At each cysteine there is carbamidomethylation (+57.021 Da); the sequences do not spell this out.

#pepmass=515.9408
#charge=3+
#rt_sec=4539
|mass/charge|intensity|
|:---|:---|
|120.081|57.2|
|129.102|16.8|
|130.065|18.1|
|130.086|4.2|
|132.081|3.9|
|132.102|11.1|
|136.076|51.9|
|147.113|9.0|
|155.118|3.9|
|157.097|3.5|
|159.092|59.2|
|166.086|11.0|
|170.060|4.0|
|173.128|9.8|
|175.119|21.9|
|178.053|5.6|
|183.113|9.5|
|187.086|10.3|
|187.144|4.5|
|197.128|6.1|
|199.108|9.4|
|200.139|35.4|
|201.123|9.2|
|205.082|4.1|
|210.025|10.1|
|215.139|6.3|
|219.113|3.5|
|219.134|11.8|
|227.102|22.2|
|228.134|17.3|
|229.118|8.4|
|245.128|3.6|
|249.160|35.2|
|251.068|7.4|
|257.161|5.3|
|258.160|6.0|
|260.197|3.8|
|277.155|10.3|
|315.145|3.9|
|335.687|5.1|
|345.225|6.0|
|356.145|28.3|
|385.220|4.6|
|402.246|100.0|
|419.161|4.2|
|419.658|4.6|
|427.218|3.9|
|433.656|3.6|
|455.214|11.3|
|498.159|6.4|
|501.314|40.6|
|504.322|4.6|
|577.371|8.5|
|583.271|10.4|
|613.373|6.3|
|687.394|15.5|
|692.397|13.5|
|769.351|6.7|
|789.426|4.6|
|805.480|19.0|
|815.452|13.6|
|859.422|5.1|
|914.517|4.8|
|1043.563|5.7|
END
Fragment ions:
y1 175.119
y3 345.225
y4 402.246
y5 501.314
y6 687.394
y8 815.452
y9 914.517
y10 1043.563
b2 277.155
b8 859.422
y2-NH3 257.161
y4-NH3 385.220
y6-NH3 2+ 335.687
a2 249.160
int VG-CO 129.102
int VG 157.097
int PE-CO 199.108
int EV-CO 201.123
int PE 227.102
int VGA 228.134
int EV 229.118
int GAW 315.145
int PEE 356.145
int PEEV 455.214
int PEEVGA 583.271
imm Y 136.076
imm W 159.092
Best match: YLPEEVGAWVGAVR
Match confidence: 0.99
Mods: none
Calculated monoisotopic mass: 1544.7987 Da
Intensity explained: 60%
Backbone bonds with an ion: 9 of 13
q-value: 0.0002
Taxon: Porites lobata
Order not fixed by the main ion series: Y1-L2, P3-E4, G7-A8, A12-V13

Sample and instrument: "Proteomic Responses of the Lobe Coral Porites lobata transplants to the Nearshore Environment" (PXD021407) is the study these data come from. Species of origin: Porites lobata. Sample details: material: coral fragment; extract: host S9 post-mitochondrial protein fraction, tryptic digest. The protease used was trypsin. Data were collected with HCD fragmentation on Q Exactive.